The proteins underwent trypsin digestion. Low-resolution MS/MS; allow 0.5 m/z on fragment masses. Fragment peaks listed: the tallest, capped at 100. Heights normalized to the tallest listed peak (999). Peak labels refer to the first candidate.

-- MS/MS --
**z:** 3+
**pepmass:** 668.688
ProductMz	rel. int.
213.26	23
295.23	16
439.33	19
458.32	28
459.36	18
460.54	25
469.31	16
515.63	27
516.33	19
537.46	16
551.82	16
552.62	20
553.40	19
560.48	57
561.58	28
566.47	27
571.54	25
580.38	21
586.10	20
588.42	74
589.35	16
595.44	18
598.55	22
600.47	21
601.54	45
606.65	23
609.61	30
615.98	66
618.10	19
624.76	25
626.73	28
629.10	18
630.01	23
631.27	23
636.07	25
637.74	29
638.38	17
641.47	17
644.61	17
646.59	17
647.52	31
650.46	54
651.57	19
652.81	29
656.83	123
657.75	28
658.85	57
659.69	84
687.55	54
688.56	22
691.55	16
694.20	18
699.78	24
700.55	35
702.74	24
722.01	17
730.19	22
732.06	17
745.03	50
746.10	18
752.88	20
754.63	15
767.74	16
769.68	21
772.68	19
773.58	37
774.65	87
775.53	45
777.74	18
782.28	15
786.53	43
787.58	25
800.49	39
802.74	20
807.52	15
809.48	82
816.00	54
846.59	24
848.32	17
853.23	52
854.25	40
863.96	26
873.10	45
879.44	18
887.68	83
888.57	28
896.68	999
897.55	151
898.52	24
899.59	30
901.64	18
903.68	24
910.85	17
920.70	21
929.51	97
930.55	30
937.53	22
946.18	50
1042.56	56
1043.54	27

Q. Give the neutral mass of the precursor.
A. 2003.042 Da. Working: subtract the proton mass 1.00728 from the m/z, then multiply by 3.

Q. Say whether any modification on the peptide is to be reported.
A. No, nothing to report.

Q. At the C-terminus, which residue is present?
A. It is lysine (K).

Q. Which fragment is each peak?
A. 460.54 y4; 588.42 y5; 774.65 y7; 609.61 y11^2; 745.03 y14^2; 809.48 y15^2; 896.68 y17^2; 946.18 y18^2; 213.26 b2; 659.69 b13^2; 929.51 b18^2; 887.68 y17-18^2; 589.35 y5+i; 775.53 y7+i

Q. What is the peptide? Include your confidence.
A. IVSSEDVGKDEASVQSLLK
ID confidence: 99%
Competing matches: none in contention

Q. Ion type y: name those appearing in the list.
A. y4, y5, y7, y11, y14, y15, y17 and y18.